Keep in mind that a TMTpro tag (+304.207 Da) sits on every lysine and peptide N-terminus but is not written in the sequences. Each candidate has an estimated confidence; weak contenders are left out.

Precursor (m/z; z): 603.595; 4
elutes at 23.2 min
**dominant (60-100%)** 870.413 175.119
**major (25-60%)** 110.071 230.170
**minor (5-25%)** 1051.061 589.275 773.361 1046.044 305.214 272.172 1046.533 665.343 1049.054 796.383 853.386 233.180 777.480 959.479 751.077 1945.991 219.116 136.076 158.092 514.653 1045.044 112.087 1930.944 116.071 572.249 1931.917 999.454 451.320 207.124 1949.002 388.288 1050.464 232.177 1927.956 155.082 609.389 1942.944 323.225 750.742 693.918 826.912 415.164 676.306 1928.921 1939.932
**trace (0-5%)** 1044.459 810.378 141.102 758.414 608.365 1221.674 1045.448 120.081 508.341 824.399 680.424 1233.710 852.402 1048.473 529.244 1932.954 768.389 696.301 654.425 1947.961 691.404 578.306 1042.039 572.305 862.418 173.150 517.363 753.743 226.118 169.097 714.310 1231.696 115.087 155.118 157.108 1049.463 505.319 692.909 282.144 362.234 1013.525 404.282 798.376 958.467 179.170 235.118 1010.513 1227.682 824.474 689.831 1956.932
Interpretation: GKGEKEPPSPGMER
ID confidence: high, 99%
Monoisotopic mass: 2410.3460 Da | Explained intensity: 36% | Protein: Ribosomal RNA processing protein 1 homolog A (RRP1, P56182) | Protein's organism: Homo sapiens
Peak identities: y8 (870.413) | y1 (175.119) | y5 (589.275) | y7 (773.361) | tag ion (305.214) | y8-NH3 (853.386) | y1-NH3 (158.092) | b6+++ (514.653) | R-NH3 immonium (112.087) | y5-NH3 (572.249) | y9 (999.454) | PGME internal (415.164) | y6 (676.306) | b9+++ (608.365) | y8-H2O (852.402) | y1-H2O (157.108) | PPS internal (282.144) | b1 (362.234)

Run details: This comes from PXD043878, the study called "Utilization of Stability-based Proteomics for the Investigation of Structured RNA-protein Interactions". In terms of species, the sample is from Homo sapiens. Recorded for this sample: strain: LNCaP; material: nuclear lysate. Proteolysis: trypsin. The mass spectrometer used was Orbitrap Exploris 480, with HCD as the fragmentation method.